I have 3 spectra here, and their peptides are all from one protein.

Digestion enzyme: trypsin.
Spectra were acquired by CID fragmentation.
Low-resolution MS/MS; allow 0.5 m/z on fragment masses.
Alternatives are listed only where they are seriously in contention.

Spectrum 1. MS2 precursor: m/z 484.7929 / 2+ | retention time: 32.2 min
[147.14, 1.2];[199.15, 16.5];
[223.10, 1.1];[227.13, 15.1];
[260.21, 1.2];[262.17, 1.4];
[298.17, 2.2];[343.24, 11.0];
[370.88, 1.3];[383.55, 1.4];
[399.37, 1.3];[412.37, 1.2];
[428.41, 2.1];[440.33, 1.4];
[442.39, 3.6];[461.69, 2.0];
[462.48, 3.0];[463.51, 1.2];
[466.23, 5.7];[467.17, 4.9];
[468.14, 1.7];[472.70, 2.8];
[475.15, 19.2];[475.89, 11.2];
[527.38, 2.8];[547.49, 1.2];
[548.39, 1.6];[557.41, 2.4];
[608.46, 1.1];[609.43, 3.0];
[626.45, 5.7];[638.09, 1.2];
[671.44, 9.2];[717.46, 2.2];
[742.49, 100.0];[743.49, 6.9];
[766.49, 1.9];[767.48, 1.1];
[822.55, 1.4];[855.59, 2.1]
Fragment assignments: y1 = 147.14, y3 = 343.24, y4 = 442.39, y5 = 557.41, y6 = 671.44, y7 = 742.49, y8 = 855.59, y8^2 = 428.41, b2 = 227.13, b3 = 298.17, b4 = 412.37, b5 = 527.38, b6 = 626.45, b8 = 822.55, b6-17 = 609.43, a2 = 199.15, precursor-18^2 = 475.89, y7 M+1 = 743.49
Match: LIANDVPVK - confident

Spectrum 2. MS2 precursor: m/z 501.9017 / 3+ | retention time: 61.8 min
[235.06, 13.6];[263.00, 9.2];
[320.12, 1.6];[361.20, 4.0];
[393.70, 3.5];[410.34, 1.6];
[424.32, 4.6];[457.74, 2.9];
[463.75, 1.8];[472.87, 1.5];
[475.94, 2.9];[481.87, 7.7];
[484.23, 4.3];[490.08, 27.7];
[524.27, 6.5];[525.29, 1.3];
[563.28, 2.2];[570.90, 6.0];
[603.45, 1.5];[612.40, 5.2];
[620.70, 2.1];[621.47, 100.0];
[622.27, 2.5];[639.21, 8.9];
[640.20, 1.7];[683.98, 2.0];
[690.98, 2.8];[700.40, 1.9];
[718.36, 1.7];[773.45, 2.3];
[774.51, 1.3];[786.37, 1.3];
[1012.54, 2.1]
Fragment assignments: y2 = 361.20, y3 = 524.27, y4 = 639.21, y5 = 786.37, y5^2 = 393.70, y7 = 1012.54, y8^2 = 570.90, y9^2 = 621.47, b2 = 263.00, b6 = 718.36, y9-18^2 = 612.40, b7-18^2 = 424.32, b8-18^2 = 481.87, b9-18^2 = 563.28, a2 = 235.06, y3 M+1 = 525.29, y4 M+1 = 640.20
Match: DFTKPEFDYWR - confident

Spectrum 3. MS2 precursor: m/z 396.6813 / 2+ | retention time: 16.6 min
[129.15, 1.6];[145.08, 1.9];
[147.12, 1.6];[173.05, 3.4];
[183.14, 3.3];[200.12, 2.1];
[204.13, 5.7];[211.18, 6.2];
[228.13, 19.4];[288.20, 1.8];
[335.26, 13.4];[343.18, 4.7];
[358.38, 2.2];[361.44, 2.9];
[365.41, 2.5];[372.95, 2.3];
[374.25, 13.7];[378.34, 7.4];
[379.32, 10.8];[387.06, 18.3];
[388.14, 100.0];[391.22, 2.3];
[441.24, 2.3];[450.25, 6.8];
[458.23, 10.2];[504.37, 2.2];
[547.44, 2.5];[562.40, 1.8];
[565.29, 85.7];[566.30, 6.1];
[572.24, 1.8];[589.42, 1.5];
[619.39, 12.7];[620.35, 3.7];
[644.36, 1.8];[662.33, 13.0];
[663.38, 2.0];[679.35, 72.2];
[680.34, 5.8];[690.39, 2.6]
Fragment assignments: y1 = 147.12, y2 = 204.13, y3 = 335.26, y4 = 450.25, y5 = 565.29, y6 = 679.35, b2 = 228.13, b3 = 343.18, b4 = 458.23, y1-18 = 129.15, y6-17 = 662.33, b2-17 = 211.18, b4-17 = 441.24, b5-17 = 572.24, a2 = 200.12, precursor-18^2 = 388.14, y5 M+1 = 566.30, y6-17 M+1 = 663.38, y6 M+1 = 680.34
Match: INDDMGK - confident

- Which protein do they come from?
  UDP-N-acetyl-D-galactosamine dehydrogenase (SAMN02745229_01345, A0A1M5XVC5, Butyrivibrio fibrisolvens).

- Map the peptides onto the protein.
  INDDMGK (293-299), LIANDVPVK (309-317), DFTKPEFDYWR (427-437).

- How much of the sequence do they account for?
  6% (27 of 438 residues).